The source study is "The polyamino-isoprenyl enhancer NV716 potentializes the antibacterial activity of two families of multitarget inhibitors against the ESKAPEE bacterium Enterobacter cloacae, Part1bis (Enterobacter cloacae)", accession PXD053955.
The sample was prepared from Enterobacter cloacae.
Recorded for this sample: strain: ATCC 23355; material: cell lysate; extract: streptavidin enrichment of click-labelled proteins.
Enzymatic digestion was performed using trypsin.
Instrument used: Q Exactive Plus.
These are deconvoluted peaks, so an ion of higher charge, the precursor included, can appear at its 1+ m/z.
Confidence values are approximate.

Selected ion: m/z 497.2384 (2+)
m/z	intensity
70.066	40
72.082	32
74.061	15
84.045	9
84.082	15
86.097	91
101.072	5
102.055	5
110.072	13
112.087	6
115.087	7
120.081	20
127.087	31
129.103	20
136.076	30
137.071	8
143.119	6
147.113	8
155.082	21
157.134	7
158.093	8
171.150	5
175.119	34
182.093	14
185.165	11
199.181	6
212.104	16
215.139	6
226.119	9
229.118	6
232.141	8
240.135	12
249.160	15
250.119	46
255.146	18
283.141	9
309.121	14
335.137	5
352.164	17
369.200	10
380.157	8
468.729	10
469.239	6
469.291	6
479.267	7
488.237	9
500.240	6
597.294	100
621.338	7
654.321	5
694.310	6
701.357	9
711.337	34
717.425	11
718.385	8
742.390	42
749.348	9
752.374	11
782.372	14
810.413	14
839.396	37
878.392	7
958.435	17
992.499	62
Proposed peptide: GPGANPMHGR [0.99]
PTMs: none
Elemental formula: C40H64N16O12S
Intensity explained: 41%
Bonds covered: 9 of 9
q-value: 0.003
Measured neutral mass: 992.462 Da
Termini: one end was not made by the enzyme
Residues the ladder does not order: none
Fragment matches:
70.07 → immonium P
110.07 → immonium H
112.09 → immonium R-NH3
127.09 → a2
137.07 → b2-H2O
155.08 → b2
158.09 → y1-NH3
175.12 → y1
212.10 → b3
226.12 → int. PGA
232.14 → y2
255.15 → a4
283.14 → b4
369.20 → y3
380.16 → b5-NH3
468.73 → y9 2+
488.24 → precursor-H2O 2+
500.24 → y4
597.29 → y5
694.31 → y6-NH3
711.34 → y6
782.37 → y7
839.40 → y8